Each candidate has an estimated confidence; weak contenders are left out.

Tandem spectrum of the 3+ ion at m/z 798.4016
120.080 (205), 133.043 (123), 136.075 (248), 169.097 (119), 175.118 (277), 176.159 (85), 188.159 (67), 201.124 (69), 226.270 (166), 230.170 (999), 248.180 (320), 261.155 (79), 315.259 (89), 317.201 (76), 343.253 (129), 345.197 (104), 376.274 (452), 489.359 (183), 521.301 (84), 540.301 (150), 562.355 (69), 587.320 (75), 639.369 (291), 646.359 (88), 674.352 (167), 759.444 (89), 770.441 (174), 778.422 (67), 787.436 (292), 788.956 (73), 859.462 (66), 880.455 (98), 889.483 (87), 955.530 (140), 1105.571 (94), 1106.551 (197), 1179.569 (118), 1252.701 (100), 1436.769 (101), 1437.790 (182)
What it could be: {"(+229.16)-EVESLPAVC(+57.02)PSDGC(+57.02)TWK(+229.16)": "99%"}
PTMs: a TMT 6/10/11-plex tag on the N-terminus, carbamidomethylation on C9, carbamidomethylation on C14 and a TMT 6/10/11-plex tag on K17; Formula: C98[13C]8H167N23[15N]2O33S2; Source protein: TNF receptor-associated factor 2 (TRAF2, Q12933); Precursor neutral mass: 2392.183 Da; Residues whose order the peaks leave open: E1-E3, P6-A7, V8-C9, P10-D12, G13-T15
Ions assigned: C(cam) immonium (133.043) | cleaved tag (230.170) | y1+ (376.274) | y2+ (562.355) | b3+ (587.320) | a4+ (646.359) | b4+ (674.352) | a5+ (759.444) | b5+ (787.436) | y5+ (880.455) | b7+ (955.530) | y8+ (1179.569)

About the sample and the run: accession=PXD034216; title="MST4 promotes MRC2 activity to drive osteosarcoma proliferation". The analysed material came from Homo sapiens. Experimental condition: strain: SaOS-2; material: osteosarcoma cells; tmt mix: MST4 overexpression and empty vector control, three replicates each. The digesting enzyme was trypsin. Tandem mass spectra were obtained on Orbitrap Fusion by means of HCD fragmentation.